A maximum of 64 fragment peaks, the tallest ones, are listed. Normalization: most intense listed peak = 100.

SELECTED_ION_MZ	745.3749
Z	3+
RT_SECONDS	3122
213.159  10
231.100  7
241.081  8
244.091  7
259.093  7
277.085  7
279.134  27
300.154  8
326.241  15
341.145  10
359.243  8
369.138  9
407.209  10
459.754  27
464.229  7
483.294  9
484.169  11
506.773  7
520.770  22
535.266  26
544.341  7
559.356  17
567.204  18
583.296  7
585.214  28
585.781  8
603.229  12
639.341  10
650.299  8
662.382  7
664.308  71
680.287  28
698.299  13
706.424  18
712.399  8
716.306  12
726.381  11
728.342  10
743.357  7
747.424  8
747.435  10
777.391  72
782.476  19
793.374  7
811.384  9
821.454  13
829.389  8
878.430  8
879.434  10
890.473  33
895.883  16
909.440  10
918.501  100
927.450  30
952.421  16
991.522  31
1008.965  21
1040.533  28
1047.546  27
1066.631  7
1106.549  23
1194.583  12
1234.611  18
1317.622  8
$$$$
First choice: SSLHTISSNLM[Oxidation]EPDFSLLAR, 99%
Calculated mass: 2233.1049 Da | Mass error: -0.9 ppm | Intensity explained: 34% | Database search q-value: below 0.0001 | Measured neutral mass: 2233.103 Da | Order taken from the database: S1-I6, S16-L17, L18-R20
Identified fragments: 359.243 [y3 +LAR]; 559.356 [y5 +SL]; 706.424 [y6 +F]; 821.454 [y7 +D]; 918.501 [y8 +P]; 459.754 [y8(2+)]; 1047.546 [y9 +E]; 1194.583 [y10 +M[Oxidation]]; 639.341 [b6]; 726.381 [b7 +S]; 407.209 [b8(2+) +S]; 927.450 [b9 +N]; 464.229 [b9(2+)]; 1040.533 [b10 +L]; 520.770 [b10(2+)]; 909.440 [b9-18]; 585.781 [b11-17(2+)]; 650.299 [b12-17(2+)]; 829.389 [b15-18(2+)]

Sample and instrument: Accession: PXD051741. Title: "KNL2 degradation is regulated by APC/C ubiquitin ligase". Sample source (organism): Arabidopsis thaliana. Sample details: extract: IgG bead affinity purification, in-gel tryptic digest. For digestion, trypsin was used. MS/MS acquired on maXis.